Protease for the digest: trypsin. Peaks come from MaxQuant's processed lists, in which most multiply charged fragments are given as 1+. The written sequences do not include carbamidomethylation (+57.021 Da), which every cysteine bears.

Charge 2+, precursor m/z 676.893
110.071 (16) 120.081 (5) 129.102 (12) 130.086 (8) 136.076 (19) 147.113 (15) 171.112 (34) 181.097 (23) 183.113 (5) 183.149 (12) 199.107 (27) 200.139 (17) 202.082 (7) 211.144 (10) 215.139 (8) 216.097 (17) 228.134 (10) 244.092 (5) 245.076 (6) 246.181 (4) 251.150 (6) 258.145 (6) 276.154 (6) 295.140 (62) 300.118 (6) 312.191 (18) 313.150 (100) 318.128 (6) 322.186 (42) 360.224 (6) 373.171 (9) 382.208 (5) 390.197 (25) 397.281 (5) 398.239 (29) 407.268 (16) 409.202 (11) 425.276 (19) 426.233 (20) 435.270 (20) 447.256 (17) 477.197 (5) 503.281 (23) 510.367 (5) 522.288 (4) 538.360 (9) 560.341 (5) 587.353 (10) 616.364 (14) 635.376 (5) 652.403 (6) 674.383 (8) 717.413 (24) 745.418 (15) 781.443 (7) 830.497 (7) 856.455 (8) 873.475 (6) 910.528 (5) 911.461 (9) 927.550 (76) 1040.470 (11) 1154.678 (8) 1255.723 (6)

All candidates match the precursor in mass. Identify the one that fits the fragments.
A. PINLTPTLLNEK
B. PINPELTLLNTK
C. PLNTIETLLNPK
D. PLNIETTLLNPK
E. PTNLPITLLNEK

The answer is E, PTNLPITLLNEK. Per candidate, the matched b and y ions number 8 for A, 3 for B, 5 for C, 3 for D and 13 for E.

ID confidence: 99%
Marked peaks: 313.150 b3+, 927.550 y8+, 295.140 b3-H2O+, 171.112 a2+, 398.239 a4+, 199.107 b2+, 390.197 y3+, 717.413 y6+, 181.097 b2-H2O+, 503.281 y4+, 426.233 b4+, 425.276 internal-LPIT, 312.191 internal-PIT, 216.097 internal-TN, 200.139 internal-NL-CO, 147.113 y1+, 616.364 y5+, 183.149 internal-LP-CO, 129.102 y1-H2O+, 211.144 internal-LP, 228.134 internal-NL, 373.171 y3-NH3+, 538.360 internal-PITLL, 130.086 y1-NH3+, 1154.678 y10+, 215.139 internal-IT, 830.497 y7+, 258.145 y2-H2O+, 652.403 internal-PITLLN, 1255.723 y11+, 276.154 y2+, 244.092 internal-NE, 910.528 y8-NH3+